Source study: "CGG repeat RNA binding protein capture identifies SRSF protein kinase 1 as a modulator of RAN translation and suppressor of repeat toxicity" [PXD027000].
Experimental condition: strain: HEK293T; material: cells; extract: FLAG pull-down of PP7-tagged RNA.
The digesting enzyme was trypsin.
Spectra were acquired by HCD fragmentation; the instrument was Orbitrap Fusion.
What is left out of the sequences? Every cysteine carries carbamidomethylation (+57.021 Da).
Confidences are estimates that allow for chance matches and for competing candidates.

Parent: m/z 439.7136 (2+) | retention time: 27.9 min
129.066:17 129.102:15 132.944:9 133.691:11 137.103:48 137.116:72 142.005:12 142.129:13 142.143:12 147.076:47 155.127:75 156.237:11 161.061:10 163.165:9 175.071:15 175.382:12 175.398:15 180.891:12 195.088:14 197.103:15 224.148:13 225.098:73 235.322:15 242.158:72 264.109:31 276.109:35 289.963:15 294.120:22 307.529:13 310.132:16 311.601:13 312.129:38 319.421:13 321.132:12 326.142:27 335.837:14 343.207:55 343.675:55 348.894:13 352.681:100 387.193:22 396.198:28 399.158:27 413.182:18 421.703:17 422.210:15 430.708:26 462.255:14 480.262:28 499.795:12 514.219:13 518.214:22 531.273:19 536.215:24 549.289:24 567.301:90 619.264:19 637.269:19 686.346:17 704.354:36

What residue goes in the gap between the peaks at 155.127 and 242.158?
Taking the difference yields 87.031, in agreement with serine (S), residue mass 87.032.

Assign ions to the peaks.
{"137.116": "y1-H2O+", "147.076": "a2+", "155.127": "y1+", "175.071": "b2+", "197.103": "int. SH-CO", "224.148": "y2-H2O+", "225.098": "int. SH", "242.158": "y2+", "294.120": "b3-H2O+", "310.132": "b6-H2O++", "312.129": "b3+", "343.207": "y3+", "343.675": "y6-H2O++", "352.681": "y6++", "387.193": "y7-H2O++", "396.198": "y7++", "399.158": "b4+", "430.708": "p-H2O++", "462.255": "y4-H2O+", "480.262": "y4+", "518.214": "b5-H2O+", "536.215": "b5+", "549.289": "y5-H2O+", "567.301": "y5+", "619.264": "b6-H2O+", "637.269": "b6+", "686.346": "y6-H2O+", "704.354": "y6+"}

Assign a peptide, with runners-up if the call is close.
SSHSHTSK(+8)
Match probability: 0.99